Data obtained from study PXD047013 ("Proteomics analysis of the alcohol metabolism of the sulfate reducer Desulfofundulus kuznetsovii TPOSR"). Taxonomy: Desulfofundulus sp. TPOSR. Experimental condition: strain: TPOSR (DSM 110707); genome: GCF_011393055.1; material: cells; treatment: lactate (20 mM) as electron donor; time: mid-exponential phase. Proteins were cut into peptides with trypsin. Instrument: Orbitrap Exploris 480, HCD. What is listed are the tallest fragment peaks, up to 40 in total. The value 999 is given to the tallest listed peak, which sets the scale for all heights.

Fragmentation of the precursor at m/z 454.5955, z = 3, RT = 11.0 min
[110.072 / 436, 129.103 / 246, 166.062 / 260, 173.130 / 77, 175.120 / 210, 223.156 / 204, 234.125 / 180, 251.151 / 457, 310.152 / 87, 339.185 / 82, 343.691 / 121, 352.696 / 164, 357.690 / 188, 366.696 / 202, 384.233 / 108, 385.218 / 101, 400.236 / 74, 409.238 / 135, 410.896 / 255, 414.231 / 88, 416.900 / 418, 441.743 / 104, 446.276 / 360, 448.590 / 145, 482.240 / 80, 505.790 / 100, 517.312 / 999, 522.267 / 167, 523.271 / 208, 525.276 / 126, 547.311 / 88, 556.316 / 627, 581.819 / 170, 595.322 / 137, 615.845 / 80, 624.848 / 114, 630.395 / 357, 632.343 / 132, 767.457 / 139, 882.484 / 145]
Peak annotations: 175.120 = y1, 446.276 = y4, 517.312 = y5, 630.395 = y6, 767.457 = y7, 384.233 = y7 2+, 882.484 = y8, 441.743 = y8 2+, 505.790 = y9 2+, 556.316 = y10 2+, 624.848 = y11 2+, 416.900 = y11 3+, 251.151 = b2, 595.322 = b5, 366.696 = b6 2+, 547.311 = y10-H2O 2+, 615.845 = y11-H2O 2+, 357.690 = b6-H2O 2+, 414.231 = b7-H2O 2+, 223.156 = a2, 448.590 = p-H2O 3+, 482.240 = HTKD internal, 110.072 = imm. H
Likeliest peptide: LHTKDHLASLAR, 99%
Mods: none | Formula: C59H100N20O17 | Calculated monoisotopic mass: 1360.7575 Da | Error: +5.2 ppm | Explained intensity: 69% | Protein: Glutamate synthase domain-containing protein 1 (SAMN02745219_02638, A0A1M6JKZ7) | Measured neutral mass: 1360.765 Da